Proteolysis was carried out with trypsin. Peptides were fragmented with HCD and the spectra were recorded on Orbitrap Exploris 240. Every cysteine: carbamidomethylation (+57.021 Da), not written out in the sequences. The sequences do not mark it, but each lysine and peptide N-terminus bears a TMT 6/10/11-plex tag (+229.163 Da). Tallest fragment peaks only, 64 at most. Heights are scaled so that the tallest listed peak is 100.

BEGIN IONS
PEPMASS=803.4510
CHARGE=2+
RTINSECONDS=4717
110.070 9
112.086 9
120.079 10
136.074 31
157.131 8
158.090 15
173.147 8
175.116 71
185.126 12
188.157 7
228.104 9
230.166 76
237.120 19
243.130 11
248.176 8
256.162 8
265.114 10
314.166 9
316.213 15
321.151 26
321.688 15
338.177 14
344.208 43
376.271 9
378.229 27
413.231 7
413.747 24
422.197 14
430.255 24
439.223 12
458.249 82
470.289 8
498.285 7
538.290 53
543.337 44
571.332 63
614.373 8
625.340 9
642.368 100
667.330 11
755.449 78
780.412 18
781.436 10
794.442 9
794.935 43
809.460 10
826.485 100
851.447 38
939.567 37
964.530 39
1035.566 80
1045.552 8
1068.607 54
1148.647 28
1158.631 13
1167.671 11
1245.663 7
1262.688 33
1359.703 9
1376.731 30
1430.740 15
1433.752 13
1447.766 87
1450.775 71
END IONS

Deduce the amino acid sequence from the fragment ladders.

The precursor appears at m/z 803.4510 with charge 2+; its neutral mass is 1604.887 Da.

y ladder (C-terminus first), start = water + proton (19.018):
y1 175.116: +156.098 = R
y2 338.177: +163.061 = Y
y3 439.223: +101.046 = T
y4 538.290: +99.067 = V
y5 667.330: +129.040 = E
y6 780.412: +113.082 = L/I
y7 851.447: +71.035 = A
y8 964.530: +113.083 = L/I
y9 1035.566: +71.036 = A
y10 1148.647: +113.081 = L/I
y11 1262.688: +114.041 = N
Beyond the last y ion, up to the whole peptide (MH+): 343.21 = N with the terminal +229.16

b ions: N-terminus first, starting mass one proton (1.007):
b1 344.208: +343.201 = N with the terminal +229.16
b2 458.249: +114.041 = N
b3 571.332: +113.083 = L/I
b4 642.368: +71.036 = A
b5 755.449: +113.081 = L/I
b6 826.485: +71.036 = A
b7 939.567: +113.082 = L/I
b8 1068.607: +129.040 = E
b9 1167.671: +99.064 = V
What is left from the last b ion to MH+ less water: 420.21 = residues not identified by this step

Assigned peptide NNIALALEVTYR, theoretical mass 1604.909 Da. The mass differences alone cannot distinguish L from I.

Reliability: 99%
Fragment ions: 175.12 (y1+); 338.18 (y2+); 439.22 (y3+); 538.29 (y4+); 667.33 (y5+); 780.41 (y6+); 851.45 (y7+); 964.53 (y8+); 1035.57 (y9+); 1148.65 (y10+); 1262.69 (y11+); 344.21 (b1+); 458.25 (b2+); 571.33 (b3+); 642.37 (b4+); 755.45 (b5+); 826.49 (b6+); 939.57 (b7+); 1068.61 (b8+); 1167.67 (b9+); 158.09 (y1-NH3+); 321.15 (y2-NH3+); 422.20 (y3-NH3+); 1245.66 (y11-NH3+); 625.34 (b4-NH3+); 809.46 (b6-NH3+); 316.21 (a1+); 430.26 (a2+); 543.34 (a3+); 614.37 (a4+); 794.44 (prec-H2O++); 794.94 (prec-NH3++); 157.13 (IA-CO internal); 185.13 (IA internal); 237.12 (TY-CO internal); 243.13 (LE internal); 256.16 (ALA internal); 265.11 (TY internal); 314.17 (ALE internal); 413.23 (ALEV internal); 112.09 (Imm-R-NH3); 136.07 (Imm-Y); 230.17 (tag ion)